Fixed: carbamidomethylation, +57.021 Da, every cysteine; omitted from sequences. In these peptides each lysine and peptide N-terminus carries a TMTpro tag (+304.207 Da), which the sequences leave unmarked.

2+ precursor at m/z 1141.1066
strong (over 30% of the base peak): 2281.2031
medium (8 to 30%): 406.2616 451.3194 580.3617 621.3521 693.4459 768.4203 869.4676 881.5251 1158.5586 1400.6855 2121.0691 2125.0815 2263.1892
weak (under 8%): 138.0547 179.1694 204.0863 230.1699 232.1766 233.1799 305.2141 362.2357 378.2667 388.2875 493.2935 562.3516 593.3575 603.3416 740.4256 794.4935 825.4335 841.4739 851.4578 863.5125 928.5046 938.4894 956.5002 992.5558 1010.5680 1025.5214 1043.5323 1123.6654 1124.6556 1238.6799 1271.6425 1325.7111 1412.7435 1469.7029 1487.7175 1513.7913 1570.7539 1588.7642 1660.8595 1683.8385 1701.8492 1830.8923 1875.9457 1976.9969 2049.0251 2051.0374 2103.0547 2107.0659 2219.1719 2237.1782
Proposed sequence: TSQFTSSDLESTLEK (very strong, 99%)
Bond coverage: 14 of 14
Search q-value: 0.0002
From protein: Leucine-rich PPR motif-containing protein, mitochondrial (Lrpprc, Q5SGE0)
Residues: 655-669
Neutral mass: 2280.199 Da
Peak labels:
2281.2031	precursor
1158.5586	b8
451.3194	y1
881.5251	y5
1400.6855	b10
768.4203	b4
621.3521	b3
580.3617	y2
869.4676	b5
406.2616	b1
693.4459	y3
1271.6425	b9
1412.7435	y10
794.4935	y4
1010.5680	y6
1513.7913	y11
305.2141	cleaved tag
956.5002	b6
1325.7111	y9
493.2935	b2
1830.8923	b14
1660.8595	y12
740.4256	a4
1487.7175	b11
1238.6799	y8
1570.7539	b12-H2O
1043.5323	b7
1588.7642	b12
593.3575	a3
1875.9457	y14
1701.8492	b13
562.3516	y2-H2O
1683.8385	b13-H2O
1469.7029	b11-H2O
603.3416	b3-H2O
378.2667	a1
1025.5214	b7-H2O
851.4578	b5-H2O
863.5125	y5-H2O
841.4739	a5
992.5558	y6-H2O
928.5046	a6

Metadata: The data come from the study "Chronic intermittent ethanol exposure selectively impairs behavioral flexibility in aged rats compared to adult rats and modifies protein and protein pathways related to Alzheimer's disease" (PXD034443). Sample: Rattus norvegicus. Protein digestion was performed with trypsin. Acquisition instrument: Q Exactive HF.